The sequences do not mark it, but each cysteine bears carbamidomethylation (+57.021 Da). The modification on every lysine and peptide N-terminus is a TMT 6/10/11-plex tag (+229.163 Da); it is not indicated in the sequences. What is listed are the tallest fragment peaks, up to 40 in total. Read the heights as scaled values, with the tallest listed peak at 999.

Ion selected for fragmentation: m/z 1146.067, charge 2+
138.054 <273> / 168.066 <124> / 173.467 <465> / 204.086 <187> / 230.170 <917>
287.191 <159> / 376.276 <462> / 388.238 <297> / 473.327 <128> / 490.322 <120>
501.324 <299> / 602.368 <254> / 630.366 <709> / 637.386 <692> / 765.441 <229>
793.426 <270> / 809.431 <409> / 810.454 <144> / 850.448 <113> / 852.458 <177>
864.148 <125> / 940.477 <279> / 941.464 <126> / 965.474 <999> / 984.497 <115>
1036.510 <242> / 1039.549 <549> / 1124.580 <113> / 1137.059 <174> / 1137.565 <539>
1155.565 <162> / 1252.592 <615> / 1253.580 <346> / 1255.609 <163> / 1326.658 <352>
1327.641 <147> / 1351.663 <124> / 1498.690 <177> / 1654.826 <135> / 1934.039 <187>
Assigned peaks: 376.276 [y1 +K]; 490.322 [y2 +N]; 637.386 [y3 +F]; 809.431 [y5 +GD]; 940.477 [y6 +M]; 1039.549 [y7 +V]; 1255.609 [y9 +TD]; 1326.658 [y10 +A]; 1498.690 [y12 +GD]; 287.191 [b1 +G]; 388.238 [b2 +T]; 501.324 [b3 +L]; 630.366 [b4 +E]; 793.426 [b5 +Y]; 850.448 [b6 +G]; 965.474 [b7 +D]; 1036.510 [b8 +A]; 1137.565 [b9 +T]; 1252.592 [b10 +D]; 1351.663 [b11 +V]; 473.327 [a3]; 602.368 [a4]; 1137.059 [p-H2O(2+)]; 230.170 [whole tag]
ID: GTLEYGDATDVMGDFNK
Reliability: almost certain
Elemental formula: C94[13C]8H157N21[15N]2O34S
Calculated monoisotopic mass: 2290.1193 Da
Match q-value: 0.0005
Measured neutral mass: 2290.119 Da
Residues whose order the peaks leave open: G13-D14

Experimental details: Derived from Chlamydomonas reinhardtii. Sample conditions: material: extracellular vesicles from culture medium. Digestion was done with trypsin. MS2 spectra: HCD, acquired on Orbitrap Fusion.